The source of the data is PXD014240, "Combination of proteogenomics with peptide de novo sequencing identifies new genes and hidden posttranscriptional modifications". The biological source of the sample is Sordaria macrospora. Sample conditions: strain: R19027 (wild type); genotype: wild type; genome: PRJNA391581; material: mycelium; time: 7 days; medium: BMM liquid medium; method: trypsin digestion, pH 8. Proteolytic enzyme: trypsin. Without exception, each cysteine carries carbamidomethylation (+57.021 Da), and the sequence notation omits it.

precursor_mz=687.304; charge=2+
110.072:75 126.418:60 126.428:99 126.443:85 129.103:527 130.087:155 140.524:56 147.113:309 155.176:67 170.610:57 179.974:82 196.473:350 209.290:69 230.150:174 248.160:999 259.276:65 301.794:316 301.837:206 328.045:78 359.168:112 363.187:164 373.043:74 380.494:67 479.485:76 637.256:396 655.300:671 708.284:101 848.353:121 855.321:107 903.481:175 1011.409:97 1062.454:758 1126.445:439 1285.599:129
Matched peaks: 129.103 (y1-H2O), 130.087 (y1-NH3), 147.113 (y1), 230.150 (y2-H2O), 248.160 (y2), 359.168 (b3), 363.187 (y3), 637.256 (b5), 655.300 (precursor-CH4SO^2), 708.284 (b6), 848.353 (b8-CH4SO), 855.321 (b7), 1011.409 (b9), 1062.454 (b10-CH4SO), 1126.445 (b10)
Possible peptides:
#1 SRDYDAM[Oxidation]GVDTK (confident)
Elemental formula: C55H88N16O23S
Matched intensity: 70%
Backbone bonds with an ion: 7 of 11